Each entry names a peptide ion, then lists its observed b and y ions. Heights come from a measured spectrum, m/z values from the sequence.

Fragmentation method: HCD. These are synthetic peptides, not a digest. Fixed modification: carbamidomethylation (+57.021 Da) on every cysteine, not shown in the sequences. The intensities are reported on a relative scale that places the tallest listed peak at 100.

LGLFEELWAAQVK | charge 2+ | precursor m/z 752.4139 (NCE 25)
147.113(15.0) y1
171.113(9.0) b2
246.181(19.0) y2
284.197(46.0) b3
374.240(23.0) y3
431.265(14.0) b4
445.277(43.0) y4
516.314(63.0) y5
537.285(1.0) y9(2+)
560.308(13.0) b5
610.819(14.0) y10(2+)
667.361(11.0) y11(2+)
689.350(27.0) b6
695.872(2.0) y12(2+)
702.393(100.0) y6
802.435(22.0) b7
815.477(52.0) y7
944.520(65.0) y8
988.514(12.0) b8
1059.551(12.0) b9
1073.563(75.0) y9
1130.588(7.0) b10
1220.631(56.0) y10
1258.647(6.0) b11
1333.715(3.0) y11
1357.715(5.0) b12
1390.737(9.0) y12

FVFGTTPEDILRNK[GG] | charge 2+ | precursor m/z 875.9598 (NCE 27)
247.144(19.0) b2
261.156(5.0) y1
375.199(5.0) y2
394.213(5.0) b3
451.234(4.0) b4
531.300(10.0) y3
549.799(12.0) y8(2+)
552.282(5.0) b5
600.323(6.0) y9(2+)
644.384(7.0) y4
650.846(2.0) y10(2+)
653.329(6.0) b6
679.357(5.0) y11(2+)
752.891(40.0) y12(2+)
757.468(6.0) y5
802.426(3.0) y13(2+)
872.495(5.0) y6
1001.537(3.0) y7
1098.590(100.0) y8
1107.536(1.0) b10
1199.638(24.0) y9
1300.686(10.0) y10
1357.707(17.0) y11
1376.721(3.0) b12
1490.764(2.0) b13
1504.775(11.0) y12

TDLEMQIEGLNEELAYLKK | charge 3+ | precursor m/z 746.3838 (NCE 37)
147.113(17.0) y1
217.082(100.0) b2
275.208(36.0) y2
330.166(36.0) b3
388.292(25.0) y3
459.209(27.0) b4
551.355(34.0) y4
554.306(4.0) y9(2+)
590.249(5.0) b5
622.392(31.0) y5
639.359(5.0) y11(2+)
703.880(5.0) y12(2+)
718.308(9.0) b6
735.476(24.0) y6
760.422(3.0) y13(2+)
824.451(2.0) y14(2+)
831.392(3.0) b7
864.519(17.0) y7
954.493(2.0) y16(2+)
993.562(18.0) y8
1107.604(29.0) y9
1220.688(6.0) y10
1277.710(26.0) y11
1406.753(27.0) y12
1519.837(10.0) y13

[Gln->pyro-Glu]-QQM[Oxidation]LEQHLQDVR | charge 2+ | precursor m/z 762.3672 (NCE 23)
175.119(11.0) y1
274.187(100.0) y2
387.133(25.0) b3
389.214(10.0) y3
500.217(8.0) b4
512.762(2.0) y8(2+)
517.273(19.0) y4
569.304(2.0) y9(2+)
629.260(7.0) b5
630.357(14.0) y5
642.822(6.0) y10(2+)
767.416(24.0) y6
894.377(10.0) b7
895.474(16.0) y7
1007.461(14.0) b8
1024.517(10.0) y8
1135.520(6.0) b9
1137.601(4.0) y9
1250.547(54.0) b10
1349.615(7.0) b11

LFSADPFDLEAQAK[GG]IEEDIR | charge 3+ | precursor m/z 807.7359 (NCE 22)
175.119(2.0) y1
261.160(37.0) b2
288.203(11.0) y2
348.192(9.0) b3
403.230(2.0) y3
419.229(3.0) b4
532.273(2.0) y4
534.256(19.0) b5
544.291(3.0) y8(2+)
643.839(2.0) y10(2+)
661.315(6.0) y5
708.360(2.0) y11(2+)
764.902(2.0) y12(2+)
774.399(6.0) y6
822.415(2.0) y13(2+)
824.404(2.0) b14(2+)
880.946(1.0) b15(2+)
893.404(1.0) b8
895.950(2.0) y14(2+)
944.476(58.0) y15(2+)
945.468(24.0) b16(2+)
1001.989(24.0) y16(2+)
1016.537(3.0) y7
1037.508(15.0) y17(2+)
1067.502(4.0) b18(2+)
1081.024(100.0) y18(2+)
1087.574(3.0) y8
1135.531(1.0) b10
1154.558(8.0) y19(2+)
1215.633(2.0) y9
1286.670(2.0) y10